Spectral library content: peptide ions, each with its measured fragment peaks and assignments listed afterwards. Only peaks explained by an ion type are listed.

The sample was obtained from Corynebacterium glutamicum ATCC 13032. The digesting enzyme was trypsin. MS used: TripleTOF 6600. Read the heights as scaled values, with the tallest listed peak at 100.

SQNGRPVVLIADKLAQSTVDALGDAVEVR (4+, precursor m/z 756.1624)
158.093 17 y1-NH3
175.119 35 y1
185.129 9 internal IA
187.072 9 internal AD
201.125 14 internal TV
216.099 18 b2
244.094 20 internal GDA
257.161 18 y2-NH3
274.188 68 y2
286.141 13 internal VDA
300.155 13 internal IAD
315.166 9 internal ADK
403.230 14 y3
428.249 11 internal IADK
502.297 13 y4
543.263 32 b5
573.335 78 y5
688.361 21 y6
739.379 29 b7
745.381 100 y7
810.457 39 a8
838.450 61 b8
858.466 23 y8
923.538 40 a9
929.503 20 y9
951.535 65 b9
1036.620 33 a10
1044.531 19 y10
1064.624 31 b10
1107.664 18 a11
1135.661 21 b11
1250.681 76 b12
1473.854 13 b14-H2O
Confidence: firm, 98%